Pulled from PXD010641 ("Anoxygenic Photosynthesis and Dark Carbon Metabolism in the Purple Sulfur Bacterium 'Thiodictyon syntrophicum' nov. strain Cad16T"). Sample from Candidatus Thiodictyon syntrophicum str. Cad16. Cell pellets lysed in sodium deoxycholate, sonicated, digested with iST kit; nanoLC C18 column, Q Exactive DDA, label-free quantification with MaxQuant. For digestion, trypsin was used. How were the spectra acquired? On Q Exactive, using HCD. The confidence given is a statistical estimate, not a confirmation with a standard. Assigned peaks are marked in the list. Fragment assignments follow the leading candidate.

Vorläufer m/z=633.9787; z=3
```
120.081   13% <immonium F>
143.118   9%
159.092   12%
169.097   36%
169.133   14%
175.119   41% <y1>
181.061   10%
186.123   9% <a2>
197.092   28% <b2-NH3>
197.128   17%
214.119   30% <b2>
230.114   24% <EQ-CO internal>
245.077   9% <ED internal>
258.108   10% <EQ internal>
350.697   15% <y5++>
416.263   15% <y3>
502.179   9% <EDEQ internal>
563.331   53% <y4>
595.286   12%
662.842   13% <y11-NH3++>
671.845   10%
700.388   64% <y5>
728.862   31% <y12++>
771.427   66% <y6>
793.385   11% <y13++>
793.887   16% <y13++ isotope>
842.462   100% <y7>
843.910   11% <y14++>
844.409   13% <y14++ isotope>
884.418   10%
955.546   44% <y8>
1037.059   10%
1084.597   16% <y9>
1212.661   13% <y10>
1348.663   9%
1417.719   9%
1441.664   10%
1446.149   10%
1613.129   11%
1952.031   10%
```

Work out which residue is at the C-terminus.
R = arginine.

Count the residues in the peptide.
It has 16 residues.

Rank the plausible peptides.
1. VNTEDEQEIAAHFQIR - high, 99%

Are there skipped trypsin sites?
The peptide contains none.

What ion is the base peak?
Peak m/z 842.462 -> y7: the last 7 residues (AAHFQIR), charge 1+.

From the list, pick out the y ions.
y1, y3, y4, y5, y6, y7, y8, y9, y10, y12, y13 and y14.